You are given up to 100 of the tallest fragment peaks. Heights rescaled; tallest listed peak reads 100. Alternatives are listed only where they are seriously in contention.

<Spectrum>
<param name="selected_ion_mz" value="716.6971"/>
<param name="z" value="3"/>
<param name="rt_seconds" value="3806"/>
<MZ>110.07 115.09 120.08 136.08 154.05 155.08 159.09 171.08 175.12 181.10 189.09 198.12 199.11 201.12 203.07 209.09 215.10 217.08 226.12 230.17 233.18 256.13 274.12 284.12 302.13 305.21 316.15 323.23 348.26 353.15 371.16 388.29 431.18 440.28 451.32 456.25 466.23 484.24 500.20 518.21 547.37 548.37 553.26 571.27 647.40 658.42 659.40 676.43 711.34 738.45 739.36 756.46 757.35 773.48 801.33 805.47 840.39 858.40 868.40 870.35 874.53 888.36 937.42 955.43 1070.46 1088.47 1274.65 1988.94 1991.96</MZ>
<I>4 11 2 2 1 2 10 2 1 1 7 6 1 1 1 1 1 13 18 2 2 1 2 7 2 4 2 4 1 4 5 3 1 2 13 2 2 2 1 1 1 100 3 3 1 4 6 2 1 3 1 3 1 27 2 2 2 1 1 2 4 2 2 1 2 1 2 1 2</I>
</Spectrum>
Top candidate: SEVDSPGESLSWTPQPK[TMTpro]
Assignment confidence: 0.99
Alternative assignments: n/a
Modified residues: a TMTpro tag on K17; Molecular formula: C88[13C]7H147N21[15N]2O33; Calculated mass: 2147.0707 Da; Bond coverage: 12 of 16; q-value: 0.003; Source protein: KIAA1671 homolog (Kiaa1671, A0A0G2JZ88); Taxon: Rattus norvegicus; Precursor neutral mass: 2147.069 Da
Annotation: 548.37 y2, 773.48 y4, 226.12 PQ internal, 451.32 y1, 217.08 b2, 159.09 imm. W, 189.09 a2, 284.12 PGE internal, 659.40 y3-NH3, 198.12 PQ-CO internal, 371.16 SPGE internal, 658.42 y3-H2O, 305.21 intact tag, 874.53 y5, 571.27 PGESLS internal, 756.46 y4-NH3, 676.43 y3, 316.15 b3, 302.13 VDS internal, 801.33 b8, 484.24 PGESL internal, 155.08 PG internal, 870.35 b9-H2O, 274.12 SW internal, 888.36 b9, 1070.46 b11-H2O, 431.18 b4, 203.07 DS internal, 215.10 VD internal, 518.21 b5, 181.10 TP-H2O internal, 201.12 SL internal, 199.11 TP internal, 1088.47 b11, 500.20 b5-H2O

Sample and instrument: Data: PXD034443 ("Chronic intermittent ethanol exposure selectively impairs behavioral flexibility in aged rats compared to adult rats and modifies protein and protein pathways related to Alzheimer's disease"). Taxonomy: Rattus norvegicus. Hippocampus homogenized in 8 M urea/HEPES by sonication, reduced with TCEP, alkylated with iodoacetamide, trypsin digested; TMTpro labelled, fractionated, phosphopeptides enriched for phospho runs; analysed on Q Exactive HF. Sample conditions: material: hippocampus; time: aged (70 weeks old at start); tmt mix: ethanol gavage and water gavage rats; fraction: 14. Protease for the digest: trypsin. Instrument | Q Exactive HF.